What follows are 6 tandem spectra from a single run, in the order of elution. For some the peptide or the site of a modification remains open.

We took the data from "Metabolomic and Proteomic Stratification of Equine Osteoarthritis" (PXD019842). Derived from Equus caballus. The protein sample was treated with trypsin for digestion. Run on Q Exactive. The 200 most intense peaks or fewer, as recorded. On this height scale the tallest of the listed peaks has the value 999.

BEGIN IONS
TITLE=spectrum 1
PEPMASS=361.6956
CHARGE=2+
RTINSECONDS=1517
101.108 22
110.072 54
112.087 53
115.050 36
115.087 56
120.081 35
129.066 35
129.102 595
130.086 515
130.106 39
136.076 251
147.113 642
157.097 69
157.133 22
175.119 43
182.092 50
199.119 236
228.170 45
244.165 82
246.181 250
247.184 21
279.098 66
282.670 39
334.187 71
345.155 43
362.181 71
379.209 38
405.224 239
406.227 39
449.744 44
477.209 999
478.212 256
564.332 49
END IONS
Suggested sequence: no reliable match

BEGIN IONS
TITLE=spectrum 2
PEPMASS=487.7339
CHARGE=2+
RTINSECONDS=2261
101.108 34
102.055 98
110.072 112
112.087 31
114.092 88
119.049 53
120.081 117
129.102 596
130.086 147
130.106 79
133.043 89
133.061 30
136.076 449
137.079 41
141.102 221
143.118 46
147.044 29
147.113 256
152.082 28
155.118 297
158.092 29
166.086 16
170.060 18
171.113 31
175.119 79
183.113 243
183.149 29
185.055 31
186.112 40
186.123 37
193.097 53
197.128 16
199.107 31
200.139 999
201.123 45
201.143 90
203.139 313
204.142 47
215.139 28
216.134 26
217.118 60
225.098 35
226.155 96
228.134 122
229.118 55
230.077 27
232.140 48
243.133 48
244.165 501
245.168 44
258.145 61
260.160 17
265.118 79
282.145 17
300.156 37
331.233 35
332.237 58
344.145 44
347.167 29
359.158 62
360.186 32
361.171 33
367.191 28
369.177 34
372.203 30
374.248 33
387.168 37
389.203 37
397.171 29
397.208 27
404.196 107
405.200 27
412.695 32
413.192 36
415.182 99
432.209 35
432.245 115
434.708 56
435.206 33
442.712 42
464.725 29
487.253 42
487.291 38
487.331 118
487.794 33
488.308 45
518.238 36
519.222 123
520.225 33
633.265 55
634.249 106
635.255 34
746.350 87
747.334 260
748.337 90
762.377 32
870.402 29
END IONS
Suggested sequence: NILDN[Deamidated]C[Carbamidomethyl]PK
Reliability: 98%
Theoretical neutral mass: 973.4539 Da | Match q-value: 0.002 | Protein: Thrombospondin-4 (THBS4, F7E0P3)
Assignments: 200.139: a(2), 129.102: y(1)-H2O, 244.165: y(2), 747.334: y(6), 147.113: y(1), 130.086: y(1)-NH3, 519.222: y(4), 228.134: b(2), 404.196: y(3), 634.249: y(5), 226.155: y(2)-H2O, 748.337: y(6) iso1, 201.143: a(2) iso1, 133.043: immonium C(cam), 130.106: y(1)-H2O iso1, 245.168: y(2) iso1, 344.145: internal LDN[Deamidated], 387.168: y(3)-NH3, 635.255: y(5) iso1, 101.108: immonium K, 520.225: y(4) iso1, 405.200: y(3) iso1

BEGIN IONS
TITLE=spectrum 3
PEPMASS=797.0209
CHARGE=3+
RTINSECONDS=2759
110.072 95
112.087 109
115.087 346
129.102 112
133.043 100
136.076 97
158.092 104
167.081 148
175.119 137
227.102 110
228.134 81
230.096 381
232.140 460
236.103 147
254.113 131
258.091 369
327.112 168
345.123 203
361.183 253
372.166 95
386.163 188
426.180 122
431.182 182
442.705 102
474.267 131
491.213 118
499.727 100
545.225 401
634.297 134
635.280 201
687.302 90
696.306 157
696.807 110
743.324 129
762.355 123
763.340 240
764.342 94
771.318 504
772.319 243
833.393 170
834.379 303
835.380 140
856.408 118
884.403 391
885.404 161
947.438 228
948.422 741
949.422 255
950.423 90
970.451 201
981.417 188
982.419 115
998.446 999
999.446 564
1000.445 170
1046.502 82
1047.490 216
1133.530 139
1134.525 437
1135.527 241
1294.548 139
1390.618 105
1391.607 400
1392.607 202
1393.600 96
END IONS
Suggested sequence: NC[Carbamidomethyl]RNPELNPC[Carbamidomethyl]SVN[Deamidated]AQC[Carbamidomethyl]IEGR
Reliability: 70%
Not ruled out: NC[Carbamidomethyl]RNPELNPC[Carbamidomethyl]SVNAQ[Deamidated]C[Carbamidomethyl]IEGR 30%
Protein: Thrombospondin-4 (THBS4, F7E0P3)
Assignments for the leading candidate: 998.446: b(8), 948.422: y(8), 999.446: b(8) iso1, 771.318: b(6), 232.140: y(2), 1134.525: y(10), 545.225: b(4), 1391.607: y(12), 884.403: b(7), 230.096: internal PC[Carbamidomethyl]-CO, 258.091: internal PC[Carbamidomethyl], 949.422: y(8) iso1, 361.183: y(3), 772.319: b(6) iso1, 1135.527: y(10) iso1, 1047.490: y(9), 345.123: internal PC[Carbamidomethyl]S, 1392.607: y(12) iso1, 970.451: a(8), 386.163: b(6)²⁺, 981.417: b(8)-NH3, 431.182: b(3), 833.393: y(7), 1000.445: b(8) iso2, 327.112: internal PC[Carbamidomethyl]S-H2O, 885.404: b(7) iso1, 696.306: y(12)²⁺, 1294.548: y(11), 175.119: y(1), 634.297: y(5), 474.267: y(4), 743.324: a(6), 762.355: y(6), 491.213: b(8)-NH3²⁺, 856.408: a(7), 982.419: b(8)-NH3 iso1, 696.807: y(12)²⁺ iso1, 227.102: internal PE, 112.087: immonium R-NH3, 158.092: y(1)-NH3, 442.705: b(7)²⁺, 499.727: b(8)²⁺, 133.043: immonium C(cam), 1393.600: y(12) iso2, 687.302: y(12)-H2O²⁺, 950.423: y(8) iso2, 228.134: internal LN

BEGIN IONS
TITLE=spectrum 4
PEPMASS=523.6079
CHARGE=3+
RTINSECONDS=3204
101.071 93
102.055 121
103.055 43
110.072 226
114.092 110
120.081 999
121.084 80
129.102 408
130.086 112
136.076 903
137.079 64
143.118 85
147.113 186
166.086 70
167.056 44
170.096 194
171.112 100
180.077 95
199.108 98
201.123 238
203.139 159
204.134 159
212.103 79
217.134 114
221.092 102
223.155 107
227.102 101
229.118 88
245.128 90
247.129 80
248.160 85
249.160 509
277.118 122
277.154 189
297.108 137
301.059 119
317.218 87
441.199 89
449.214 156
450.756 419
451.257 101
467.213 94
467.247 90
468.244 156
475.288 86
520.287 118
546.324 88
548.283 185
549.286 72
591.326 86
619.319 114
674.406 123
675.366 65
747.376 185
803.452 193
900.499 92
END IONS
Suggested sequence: REYVAQFEASALGK
Reliability: 99%
Theoretical neutral mass: 1567.7995 Da | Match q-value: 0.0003 | Protein: Apolipoprotein A-I (APOA1, A0A9L0RR06) | Cleavage: one end was not made by the enzyme
Assignments: 120.081: immonium F, 136.076: immonium Y, 129.102: y(1)-H2O, 147.113: y(1), 548.283: b(4), 747.376: b(6), 204.134: y(2), 449.214: b(3), 102.055: immonium E, 520.287: a(4), 619.319: b(5), 130.086: y(1)-NH3, 101.071: immonium Q, 546.324: y(6), 317.218: y(3), 591.326: a(5), 475.288: y(5), 121.084: immonium F iso1, 549.286: b(4) iso1, 675.366: y(7), 137.079: immonium Y iso1

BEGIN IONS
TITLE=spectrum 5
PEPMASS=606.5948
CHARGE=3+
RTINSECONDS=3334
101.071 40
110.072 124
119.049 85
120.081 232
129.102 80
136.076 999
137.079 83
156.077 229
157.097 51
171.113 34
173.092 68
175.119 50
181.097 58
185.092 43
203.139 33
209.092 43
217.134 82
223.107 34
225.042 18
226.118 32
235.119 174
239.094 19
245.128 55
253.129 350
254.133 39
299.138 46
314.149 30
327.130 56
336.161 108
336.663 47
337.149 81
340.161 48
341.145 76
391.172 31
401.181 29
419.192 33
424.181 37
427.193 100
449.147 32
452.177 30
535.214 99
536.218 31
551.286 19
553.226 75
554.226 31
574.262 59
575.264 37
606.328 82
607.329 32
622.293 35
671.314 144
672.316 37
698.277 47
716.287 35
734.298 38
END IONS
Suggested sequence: EPQDTYYYSPFSSPH
Reliability: 99%
Theoretical neutral mass: 1816.7580 Da | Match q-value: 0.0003 | Protein: Clusterin (CLU, Q29482) | Cleavage: one end was not made by the enzyme
Assignments: 136.076: immonium Y, 253.129: y(2), 120.081: immonium F, 156.077: y(1), 235.119: y(2)-H2O, 671.314: y(6), 110.072: immonium H, 336.161: y(6)²⁺, 427.193: y(4), 137.079: immonium Y iso1, 217.134: internal PF-CO, 337.149: b(3)-H2O, 341.145: internal PQD, 553.226: b(5)-H2O, 574.262: y(5), 245.128: internal PF, 157.097: internal SP-CO, 340.161: y(3), 336.663: y(6)²⁺ iso1, 209.092: b(2)-H2O, 185.092: internal SP, 101.071: immonium Q, 254.133: y(2) iso1, 734.298: b(6), 575.264: y(5) iso1, 672.316: y(6) iso1, 716.287: b(6)-H2O, 419.192: internal SPFS, 226.118: internal PQ, 554.226: b(5)-H2O iso1, 452.177: b(4)-H2O

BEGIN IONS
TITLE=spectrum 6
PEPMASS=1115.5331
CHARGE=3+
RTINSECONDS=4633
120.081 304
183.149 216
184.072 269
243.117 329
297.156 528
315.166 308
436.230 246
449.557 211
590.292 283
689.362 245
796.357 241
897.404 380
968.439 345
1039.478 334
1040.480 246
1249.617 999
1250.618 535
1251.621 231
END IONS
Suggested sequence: [Carbamidomethyl]-GSLFQVASLQDC[Carbamidomethyl]FLQQSEPLAATSTGDFNR
Reliability: 40%
Assignments: 1249.617: y(12), 1250.618: y(12) iso1, 297.156: b(3)-H2O, 897.404: y(8), 968.439: y(9), 1039.478: y(10), 315.166: b(3), 120.081: immonium F, 590.292: b(5), 184.072: b(2)-H2O, 436.230: y(3), 1040.480: y(10) iso1, 689.362: b(6), 796.357: y(7), 1251.621: y(12) iso2